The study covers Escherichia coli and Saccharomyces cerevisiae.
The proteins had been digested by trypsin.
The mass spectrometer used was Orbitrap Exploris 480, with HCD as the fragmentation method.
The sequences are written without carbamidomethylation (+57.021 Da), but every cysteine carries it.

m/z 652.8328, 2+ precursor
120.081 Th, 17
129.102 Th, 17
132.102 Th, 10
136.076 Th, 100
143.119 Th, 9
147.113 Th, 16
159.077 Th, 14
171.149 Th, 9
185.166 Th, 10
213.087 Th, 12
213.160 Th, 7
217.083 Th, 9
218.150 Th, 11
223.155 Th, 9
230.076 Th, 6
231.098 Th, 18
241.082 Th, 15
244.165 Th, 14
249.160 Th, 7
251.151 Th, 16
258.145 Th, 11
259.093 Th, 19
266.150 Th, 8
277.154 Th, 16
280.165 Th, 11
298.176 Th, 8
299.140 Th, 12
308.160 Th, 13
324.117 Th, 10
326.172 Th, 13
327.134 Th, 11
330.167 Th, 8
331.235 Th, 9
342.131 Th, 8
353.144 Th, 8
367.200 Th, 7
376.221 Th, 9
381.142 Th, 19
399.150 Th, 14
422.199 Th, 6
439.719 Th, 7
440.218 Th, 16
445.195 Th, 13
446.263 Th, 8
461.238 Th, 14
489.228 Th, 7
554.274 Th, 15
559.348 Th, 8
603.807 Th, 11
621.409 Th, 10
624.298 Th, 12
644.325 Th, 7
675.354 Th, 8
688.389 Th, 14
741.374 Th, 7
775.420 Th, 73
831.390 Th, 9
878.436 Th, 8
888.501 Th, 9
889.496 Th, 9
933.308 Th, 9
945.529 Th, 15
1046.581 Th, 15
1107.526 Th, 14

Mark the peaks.
  147.113 y1
  218.150 y2
  331.235 y3
  446.263 y4
  559.348 y5
  688.389 y6
  775.420 y7
  888.501 y8
  945.529 y9
  1046.581 y10
  259.093 b2
  129.102 y1-H2O
  241.082 b2-H2O
  342.131 b3-H2O
  399.150 b4-H2O
  231.098 a2
  644.325 parent-NH3++
  258.145 int(GIS)
  330.167 int(ISE)
  445.195 int(SELD)

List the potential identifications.
EETGISELDIAK - confident

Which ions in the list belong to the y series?
y1, y2, y3, y4, y5, y6, y7, y8, y9 and y10.